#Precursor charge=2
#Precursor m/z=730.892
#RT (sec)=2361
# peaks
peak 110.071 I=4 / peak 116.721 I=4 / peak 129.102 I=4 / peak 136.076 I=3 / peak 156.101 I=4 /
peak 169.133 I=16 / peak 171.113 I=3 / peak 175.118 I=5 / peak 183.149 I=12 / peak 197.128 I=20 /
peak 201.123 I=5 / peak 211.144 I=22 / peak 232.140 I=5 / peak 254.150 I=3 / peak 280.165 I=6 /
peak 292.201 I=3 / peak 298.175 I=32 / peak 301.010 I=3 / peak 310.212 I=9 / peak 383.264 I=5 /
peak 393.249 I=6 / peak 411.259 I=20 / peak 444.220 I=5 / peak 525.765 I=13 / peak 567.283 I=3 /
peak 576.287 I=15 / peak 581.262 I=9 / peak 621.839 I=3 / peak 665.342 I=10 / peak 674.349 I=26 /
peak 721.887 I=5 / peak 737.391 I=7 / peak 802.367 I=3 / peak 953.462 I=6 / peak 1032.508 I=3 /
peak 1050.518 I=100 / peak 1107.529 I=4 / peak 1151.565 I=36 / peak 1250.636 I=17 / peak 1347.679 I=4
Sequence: IPVTPSESFQK[Lactyl]R - high
Chemical formula: C65H105N17O21
Calculated monoisotopic mass: 1459.7671 Da
Explained intensity: 88%
Bonds covered: 7 of 11
Measured neutral mass: 1459.769 Da
Residues whose order the peaks leave open: S6-E7, S8-K11
Fragment annotation:
y(1)+	175.118
y(5)+	737.391
y(7)+	953.462
y(8)+	1050.518
y(8)++	525.765
y(9)+	1151.565
y(9)++	576.287
y(10)+	1250.636
y(11)+	1347.679
y(11)++	674.349
b(2)+	211.144
b(3)+	310.212
b(4)+	411.259
y(8)-H2O+	1032.508
y(9)-H2O++	567.283
y(11)-H2O++	665.342
b(3)-H2O+	292.201
b(4)-H2O+	393.249
a(2)+	183.149
a(4)+	383.264
p-H2O++	721.887
internal PV-CO	169.133
internal PV	197.128
internal VT	201.123
internal PVT-H2O	280.165
internal PVT	298.175

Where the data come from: Taxonomy: Frankliniella sp. BIOUG14947-G11. Sample conditions: material: whole insect; extract: anti-lactyllysine immunoaffinity enrichment. Cleavage enzyme: trypsin. Mass spectrometer Q Exactive HF, fragmentation HCD.